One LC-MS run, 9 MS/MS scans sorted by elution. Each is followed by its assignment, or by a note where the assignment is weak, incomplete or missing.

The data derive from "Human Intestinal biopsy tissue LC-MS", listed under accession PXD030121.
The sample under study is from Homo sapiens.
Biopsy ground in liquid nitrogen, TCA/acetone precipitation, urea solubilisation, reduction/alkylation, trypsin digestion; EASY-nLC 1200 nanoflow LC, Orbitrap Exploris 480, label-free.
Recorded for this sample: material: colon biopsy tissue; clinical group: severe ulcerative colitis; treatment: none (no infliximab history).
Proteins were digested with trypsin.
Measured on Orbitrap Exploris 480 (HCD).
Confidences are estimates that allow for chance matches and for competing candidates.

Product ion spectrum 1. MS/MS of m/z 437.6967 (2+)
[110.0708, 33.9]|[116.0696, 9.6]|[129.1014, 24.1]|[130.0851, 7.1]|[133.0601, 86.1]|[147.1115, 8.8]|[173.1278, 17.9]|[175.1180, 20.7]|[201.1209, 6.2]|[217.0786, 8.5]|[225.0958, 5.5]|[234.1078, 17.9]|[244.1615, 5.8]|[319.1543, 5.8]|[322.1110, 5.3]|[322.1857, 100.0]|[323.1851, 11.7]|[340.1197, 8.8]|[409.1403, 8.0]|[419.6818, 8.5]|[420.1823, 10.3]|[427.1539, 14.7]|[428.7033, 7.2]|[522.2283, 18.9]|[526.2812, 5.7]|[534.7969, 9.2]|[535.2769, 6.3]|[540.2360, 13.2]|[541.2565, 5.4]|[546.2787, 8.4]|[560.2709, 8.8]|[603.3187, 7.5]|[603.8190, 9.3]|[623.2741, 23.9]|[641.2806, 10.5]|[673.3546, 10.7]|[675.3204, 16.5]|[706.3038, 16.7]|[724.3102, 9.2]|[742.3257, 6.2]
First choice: DSHSLTTN - high
Fragment annotation:
* 110.0708 = imm(H)
* 133.0601 = y(1)
* 173.1278 = internal SL-CO
* 201.1209 = internal SL
* 217.0786 = y(2)-NH3
* 225.0958 = internal SH
* 234.1078 = y(2)
* 322.1110 = b(3)-H2O
* 340.1197 = b(3)
* 409.1403 = b(4)-H2O
* 427.1539 = b(4)
* 522.2283 = b(5)-H2O
* 535.2769 = y(5)
* 540.2360 = b(5)
* 623.2741 = b(6)-H2O
* 641.2806 = b(6)
* 724.3102 = b(7)-H2O
* 742.3257 = b(7)

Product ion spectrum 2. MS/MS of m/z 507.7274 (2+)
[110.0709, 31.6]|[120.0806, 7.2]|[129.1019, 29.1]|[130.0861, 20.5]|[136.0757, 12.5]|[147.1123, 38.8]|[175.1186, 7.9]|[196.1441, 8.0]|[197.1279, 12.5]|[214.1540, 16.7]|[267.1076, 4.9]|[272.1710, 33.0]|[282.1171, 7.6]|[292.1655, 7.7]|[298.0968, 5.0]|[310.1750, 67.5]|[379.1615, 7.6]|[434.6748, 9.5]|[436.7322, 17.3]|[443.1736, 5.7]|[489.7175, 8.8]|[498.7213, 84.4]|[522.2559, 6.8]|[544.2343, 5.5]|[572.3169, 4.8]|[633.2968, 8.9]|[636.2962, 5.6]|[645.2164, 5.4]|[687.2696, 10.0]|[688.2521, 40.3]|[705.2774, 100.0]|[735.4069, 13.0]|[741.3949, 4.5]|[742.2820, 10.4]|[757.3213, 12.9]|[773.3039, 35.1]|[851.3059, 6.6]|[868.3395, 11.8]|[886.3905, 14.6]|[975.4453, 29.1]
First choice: QIDNPDYK with a sodium ion in place of a proton (+21.982 Da); the site is not settled - fairly high
Fragment annotation:
* 129.1019 = y(1)-H2O
* 130.0861 = y(1)-NH3
* 136.0757 = imm(Y)
* 147.1123 = y(1)
* 214.1540 = a(2)
* 292.1655 = y(2)-H2O
* 310.1750 = y(2)
* 379.1615 = b(3)
* 498.7213 = precursor-H2O^2
* 522.2559 = y(4)
* 636.2962 = y(5)
* 687.2696 = b(6)-H2O
* 688.2521 = b(6)-NH3
* 705.2774 = b(6)
* 773.3039 = y(6)
* 851.3059 = b(7)-NH3
* 868.3395 = b(7)
* 886.3905 = y(7)

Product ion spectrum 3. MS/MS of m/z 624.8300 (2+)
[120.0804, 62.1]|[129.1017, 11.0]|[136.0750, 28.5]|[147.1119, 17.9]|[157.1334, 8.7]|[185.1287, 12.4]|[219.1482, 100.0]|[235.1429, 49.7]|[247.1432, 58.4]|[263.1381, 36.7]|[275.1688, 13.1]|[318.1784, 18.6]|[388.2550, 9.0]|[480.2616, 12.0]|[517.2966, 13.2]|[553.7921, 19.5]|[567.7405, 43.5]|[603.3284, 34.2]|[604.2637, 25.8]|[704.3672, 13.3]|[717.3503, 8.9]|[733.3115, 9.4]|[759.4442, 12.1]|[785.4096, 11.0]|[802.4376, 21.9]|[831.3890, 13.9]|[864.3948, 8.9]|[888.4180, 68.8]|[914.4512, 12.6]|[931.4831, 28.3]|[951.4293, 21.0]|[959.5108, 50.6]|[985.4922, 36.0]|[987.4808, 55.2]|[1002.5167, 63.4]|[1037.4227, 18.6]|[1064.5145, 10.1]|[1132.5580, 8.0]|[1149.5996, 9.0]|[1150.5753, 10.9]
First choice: VFAENK(carb)EIQK - fairly high
Fragment annotation:
* 120.0804 = imm(F)
* 129.1017 = y(1)-H2O
* 147.1119 = y(1)
* 219.1482 = a(2)
* 247.1432 = b(2)
* 275.1688 = y(2)
* 318.1784 = b(3)
* 388.2550 = y(3)
* 517.2966 = y(4)
* 785.4096 = y(6)-NH3
* 802.4376 = y(6)
* 914.4512 = y(7)-NH3
* 931.4831 = y(7)
* 985.4922 = y(8)-NH3
* 1002.5167 = y(8)
* 1132.5580 = y(9)-NH3
* 1149.5996 = y(9)

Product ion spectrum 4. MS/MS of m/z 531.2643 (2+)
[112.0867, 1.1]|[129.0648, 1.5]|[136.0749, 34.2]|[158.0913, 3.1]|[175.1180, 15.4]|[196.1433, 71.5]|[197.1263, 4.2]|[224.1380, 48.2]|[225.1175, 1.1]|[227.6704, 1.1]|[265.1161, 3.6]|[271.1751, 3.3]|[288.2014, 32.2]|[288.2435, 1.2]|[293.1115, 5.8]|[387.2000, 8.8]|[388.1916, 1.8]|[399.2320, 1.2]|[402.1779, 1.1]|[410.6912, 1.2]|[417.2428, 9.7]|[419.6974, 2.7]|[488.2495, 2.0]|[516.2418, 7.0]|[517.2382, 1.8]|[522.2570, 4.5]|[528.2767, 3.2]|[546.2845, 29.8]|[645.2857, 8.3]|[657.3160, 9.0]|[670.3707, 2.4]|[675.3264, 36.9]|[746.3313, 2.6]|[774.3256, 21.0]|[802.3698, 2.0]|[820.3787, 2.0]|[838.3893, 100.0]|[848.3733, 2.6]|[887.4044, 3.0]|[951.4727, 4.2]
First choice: none found

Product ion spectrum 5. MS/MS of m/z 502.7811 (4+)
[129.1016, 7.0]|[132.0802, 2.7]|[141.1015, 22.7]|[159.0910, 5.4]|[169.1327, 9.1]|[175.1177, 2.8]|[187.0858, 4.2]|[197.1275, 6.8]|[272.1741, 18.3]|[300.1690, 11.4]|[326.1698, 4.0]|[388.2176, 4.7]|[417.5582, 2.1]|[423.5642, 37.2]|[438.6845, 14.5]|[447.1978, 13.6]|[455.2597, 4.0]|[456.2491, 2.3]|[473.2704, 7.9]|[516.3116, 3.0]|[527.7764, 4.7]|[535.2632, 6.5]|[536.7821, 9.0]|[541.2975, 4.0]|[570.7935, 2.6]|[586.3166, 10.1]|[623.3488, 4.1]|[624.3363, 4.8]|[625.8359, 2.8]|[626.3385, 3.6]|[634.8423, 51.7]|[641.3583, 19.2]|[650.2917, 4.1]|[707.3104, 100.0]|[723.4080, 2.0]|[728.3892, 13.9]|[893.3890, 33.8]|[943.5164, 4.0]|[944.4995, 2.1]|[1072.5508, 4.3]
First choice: K(carb)SLTPAVPVESKPDKPSGK - low; alternatively (carb)-KSLTPAVPVESKPDKPSGK - very low
Fragment annotation under the best match:
* 129.1016 = y(1)-H2O
* 169.1327 = internal VP-CO
* 197.1275 = internal VP
* 326.1698 = internal PVE
* 388.2176 = y(4)
* 423.5642 = y(12)^3
* 455.2597 = b(4)-H2O
* 473.2704 = b(4)
* 516.3116 = y(5)
* 527.7764 = y(10)-H2O^2
* 536.7821 = y(10)^2
* 541.2975 = internal PVESK
* 586.3166 = y(11)^2
* 623.3488 = b(6)-H2O
* 624.3363 = b(6)-NH3
* 625.8359 = y(12)-H2O^2
* 626.3385 = y(12)-H2O^2 isotope
* 634.8423 = y(12)^2
* 641.3583 = b(6)
* 728.3892 = y(7)
* 943.5164 = y(9)
* 1072.5508 = y(10)

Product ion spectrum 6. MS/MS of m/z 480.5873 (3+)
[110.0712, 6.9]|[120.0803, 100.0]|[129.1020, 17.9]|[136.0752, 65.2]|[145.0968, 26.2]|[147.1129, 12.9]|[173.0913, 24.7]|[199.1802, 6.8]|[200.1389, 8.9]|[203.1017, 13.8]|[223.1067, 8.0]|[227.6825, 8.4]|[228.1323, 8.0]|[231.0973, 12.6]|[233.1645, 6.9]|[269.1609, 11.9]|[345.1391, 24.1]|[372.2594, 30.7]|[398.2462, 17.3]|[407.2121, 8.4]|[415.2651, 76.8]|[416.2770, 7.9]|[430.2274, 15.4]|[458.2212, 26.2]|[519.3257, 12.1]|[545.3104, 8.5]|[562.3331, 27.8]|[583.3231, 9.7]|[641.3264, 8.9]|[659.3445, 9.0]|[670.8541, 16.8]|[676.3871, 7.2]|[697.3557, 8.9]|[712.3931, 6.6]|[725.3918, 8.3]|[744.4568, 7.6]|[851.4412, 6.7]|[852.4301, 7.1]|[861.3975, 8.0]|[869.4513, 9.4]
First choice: TENLLGSYFPK(carb)K - fairly high
Fragment annotation:
* 120.0803 = imm(F)
* 129.1020 = y(1)-H2O
* 136.0752 = imm(Y)
* 147.1129 = y(1)
* 200.1389 = internal NL-CO
* 203.1017 = a(2)
* 228.1323 = internal NL
* 231.0973 = b(2)
* 269.1609 = internal PK(carb)
* 345.1391 = b(3)
* 415.2651 = y(3)
* 430.2274 = a(4)
* 458.2212 = b(4)
* 545.3104 = y(4)-NH3
* 562.3331 = y(4)
* 697.3557 = b(7)-H2O
* 725.3918 = y(5)
* 851.4412 = y(7)-H2O
* 852.4301 = y(7)-NH3
* 861.3975 = b(8)-NH3
* 869.4513 = y(7)

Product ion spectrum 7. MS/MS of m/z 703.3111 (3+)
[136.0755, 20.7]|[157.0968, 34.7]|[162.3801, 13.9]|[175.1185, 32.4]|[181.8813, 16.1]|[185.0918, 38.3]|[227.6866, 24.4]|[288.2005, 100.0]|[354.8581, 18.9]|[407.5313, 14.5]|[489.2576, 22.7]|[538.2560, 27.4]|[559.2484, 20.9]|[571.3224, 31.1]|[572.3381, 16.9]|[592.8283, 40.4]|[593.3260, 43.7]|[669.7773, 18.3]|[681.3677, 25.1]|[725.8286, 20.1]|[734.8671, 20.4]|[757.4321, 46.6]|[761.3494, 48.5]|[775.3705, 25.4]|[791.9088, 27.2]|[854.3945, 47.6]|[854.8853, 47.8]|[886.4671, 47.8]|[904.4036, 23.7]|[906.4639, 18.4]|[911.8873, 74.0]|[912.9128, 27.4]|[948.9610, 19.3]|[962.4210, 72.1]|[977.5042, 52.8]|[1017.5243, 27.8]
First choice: SPTDWALFTYEGNSNDIR, carrying a sodium ion in place of a proton (+21.982 Da) at an undetermined site - low
Fragment annotation:
* 136.0755 = imm(Y)
* 157.0968 = a(2)
* 175.1185 = y(1)
* 185.0918 = b(2)
* 288.2005 = y(2)
* 725.8286 = y(12)^2
* 761.3494 = y(13)^2
* 775.3705 = y(7)
* 854.3945 = y(14)^2
* 911.8873 = y(15)^2
* 962.4210 = y(16)^2

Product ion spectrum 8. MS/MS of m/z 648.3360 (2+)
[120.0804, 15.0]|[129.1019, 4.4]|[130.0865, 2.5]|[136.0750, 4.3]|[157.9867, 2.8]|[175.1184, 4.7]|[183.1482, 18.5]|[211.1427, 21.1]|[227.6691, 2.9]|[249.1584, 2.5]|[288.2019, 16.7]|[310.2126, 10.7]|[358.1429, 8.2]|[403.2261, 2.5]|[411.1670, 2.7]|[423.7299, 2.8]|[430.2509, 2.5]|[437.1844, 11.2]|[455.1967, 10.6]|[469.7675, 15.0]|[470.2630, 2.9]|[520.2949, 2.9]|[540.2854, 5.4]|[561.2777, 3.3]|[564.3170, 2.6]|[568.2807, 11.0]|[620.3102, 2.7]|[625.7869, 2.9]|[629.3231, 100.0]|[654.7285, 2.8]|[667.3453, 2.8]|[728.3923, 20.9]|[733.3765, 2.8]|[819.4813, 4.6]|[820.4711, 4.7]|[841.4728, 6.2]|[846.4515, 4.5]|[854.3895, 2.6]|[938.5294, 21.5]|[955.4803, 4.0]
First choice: C(pyrocam)LTPLVPEDLR - medium
Fragment annotation:
* 175.1184 = y(1)
* 183.1482 = internal PL-CO
* 211.1427 = internal PL
* 288.2019 = y(2)
* 310.2126 = internal PLV
* 358.1429 = b(3)
* 403.2261 = y(3)
* 437.1844 = b(4)-H2O
* 455.1967 = b(4)
* 469.7675 = y(8)^2
* 520.2949 = y(9)^2
* 540.2854 = a(5)
* 568.2807 = b(5)
* 629.3231 = y(5)
* 667.3453 = b(6)
* 728.3923 = y(6)
* 841.4728 = y(7)
* 938.5294 = y(8)

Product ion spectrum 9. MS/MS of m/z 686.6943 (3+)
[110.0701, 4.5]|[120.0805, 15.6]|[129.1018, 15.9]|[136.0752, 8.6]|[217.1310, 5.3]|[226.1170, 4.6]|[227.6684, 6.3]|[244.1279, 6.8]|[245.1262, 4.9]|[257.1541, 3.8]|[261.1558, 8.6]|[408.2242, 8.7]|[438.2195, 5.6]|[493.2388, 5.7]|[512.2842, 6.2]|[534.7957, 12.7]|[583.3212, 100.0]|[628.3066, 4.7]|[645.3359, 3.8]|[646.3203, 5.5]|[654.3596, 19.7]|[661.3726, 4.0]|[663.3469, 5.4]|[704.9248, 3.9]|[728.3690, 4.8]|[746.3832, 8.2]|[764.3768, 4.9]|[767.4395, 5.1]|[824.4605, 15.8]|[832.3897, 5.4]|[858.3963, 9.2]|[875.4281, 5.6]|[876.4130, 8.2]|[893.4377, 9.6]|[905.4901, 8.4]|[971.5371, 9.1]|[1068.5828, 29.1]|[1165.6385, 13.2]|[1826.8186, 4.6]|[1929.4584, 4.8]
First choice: YTGK(carb)GITEPPFGIFVFNK - medium; alternatively (carb)-YTGKGITEPPFGIFVFNK - very low
Fragment annotation under the best match:
* 120.0805 = imm(F)
* 129.1018 = y(1)-H2O
* 136.0752 = imm(Y)
* 217.1310 = internal PF-CO
* 244.1279 = y(2)-NH3
* 245.1262 = internal PF
* 261.1558 = y(2)
* 408.2242 = y(3)
* 438.2195 = b(8)-H2O^2
* 493.2388 = b(4)
* 512.2842 = internal PPFGI
* 534.7957 = y(9)^2
* 583.3212 = y(10)^2
* 645.3359 = b(6)-H2O
* 646.3203 = b(12)^2
* 654.3596 = y(5)
* 661.3726 = internal PFGIFV
* 663.3469 = b(6)
* 746.3832 = b(7)-H2O
* 767.4395 = y(6)
* 824.4605 = y(7)
* 875.4281 = b(8)-H2O
* 876.4130 = b(8)-NH3
* 893.4377 = b(8)
* 971.5371 = y(8)
* 1068.5828 = y(9)
* 1165.6385 = y(10)